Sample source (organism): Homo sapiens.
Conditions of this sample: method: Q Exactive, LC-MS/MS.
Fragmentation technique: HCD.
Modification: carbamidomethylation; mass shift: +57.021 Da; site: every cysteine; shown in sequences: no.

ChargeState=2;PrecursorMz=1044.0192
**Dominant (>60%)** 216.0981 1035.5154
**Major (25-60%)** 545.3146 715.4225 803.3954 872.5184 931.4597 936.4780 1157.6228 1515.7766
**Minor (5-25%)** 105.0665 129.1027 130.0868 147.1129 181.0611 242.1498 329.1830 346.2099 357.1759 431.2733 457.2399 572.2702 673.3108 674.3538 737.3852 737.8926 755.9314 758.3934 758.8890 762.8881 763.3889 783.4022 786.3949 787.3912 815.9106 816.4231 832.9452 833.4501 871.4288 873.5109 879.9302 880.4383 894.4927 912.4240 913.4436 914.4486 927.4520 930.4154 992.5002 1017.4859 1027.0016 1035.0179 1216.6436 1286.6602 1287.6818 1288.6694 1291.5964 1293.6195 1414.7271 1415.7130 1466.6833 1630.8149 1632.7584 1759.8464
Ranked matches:
1. SQLQDTQELLQEENRQK | 99%
PTMs: none | Molecular formula: C85H143N27O34 | Calculated mass: 2086.0291 Da | Mass error: -2.5 ppm | Intensity explained: 66% | Protein match: Myosin-9 (MYH9, P35579) | Organism: Homo sapiens | Precursor neutral mass: 2086.024 Da | Order not shown by the fragments: S1-Q2, R15-Q16
Peak identities:
147.11 y1
431.27 y3
545.31 y4
674.35 y5
803.40 y6
931.46 y7
1157.62 y9
1286.66 y10
1414.73 y11
1515.78 y12
758.39 y12++
1630.81 y13
815.91 y13++
879.93 y14++
936.48 y15++
216.10 b2
329.18 b3
457.24 b4
572.27 b5
673.31 b6
930.42 b8
129.10 y1-H2O
130.09 y1-NH3
913.44 y7-H2O
871.43 y14-NH3++
1035.02 p-H2O++
1035.52 p-NH3++
242.15 QL internal
357.18 LQD internal
758.89 y12++ 13C
880.44 y14++ 13C